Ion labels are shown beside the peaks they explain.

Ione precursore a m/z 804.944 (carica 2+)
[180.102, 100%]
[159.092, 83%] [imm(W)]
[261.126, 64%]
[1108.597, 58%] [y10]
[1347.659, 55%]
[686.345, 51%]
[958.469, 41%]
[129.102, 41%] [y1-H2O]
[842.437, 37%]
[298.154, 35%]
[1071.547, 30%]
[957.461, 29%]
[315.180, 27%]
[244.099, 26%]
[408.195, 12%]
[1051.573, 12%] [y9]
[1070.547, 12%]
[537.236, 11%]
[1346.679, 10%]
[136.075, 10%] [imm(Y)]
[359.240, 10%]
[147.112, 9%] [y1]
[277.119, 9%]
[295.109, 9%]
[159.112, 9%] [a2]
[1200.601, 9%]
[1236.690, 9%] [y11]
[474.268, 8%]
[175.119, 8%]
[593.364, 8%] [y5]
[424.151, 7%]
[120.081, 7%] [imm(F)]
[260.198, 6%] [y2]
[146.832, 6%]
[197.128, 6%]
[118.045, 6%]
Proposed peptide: SVWKGPFVDGYLLK
Assignment confidence: probable
Chemical formula: C79H117N17O19
Calculated monoisotopic mass: 1607.8712 Da
Intensity explained: 29%
Bond coverage: 6 of 13
Source protein: Small ribosomal subunit protein uS19 (rpsS, B8H4D8)
Location: 4-17
Protein's organism: Caulobacter vibrioides
Observed mass: 1607.873 Da
Stretches of unproven order: S1-W3, P6-D9, G10-L12
Likely also present: IM[Oxidation]FEIDGVPDDIAR, charge 2, m/z 803.89; its peaks: y1 175.119, b2 261.126, y3 359.240, b3 408.195, y4 474.268, b4 537.236, y6 686.345, y8 842.437, y9 957.461, y10 1070.547

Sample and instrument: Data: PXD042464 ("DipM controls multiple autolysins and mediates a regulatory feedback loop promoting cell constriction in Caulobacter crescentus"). The material is from Caulobacter vibrioides. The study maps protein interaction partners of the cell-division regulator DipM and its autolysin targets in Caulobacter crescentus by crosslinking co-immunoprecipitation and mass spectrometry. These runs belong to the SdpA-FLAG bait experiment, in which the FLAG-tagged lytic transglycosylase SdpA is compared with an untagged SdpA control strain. Protease used: trypsin. Instrument: Q Exactive Plus (fragmentation by HCD).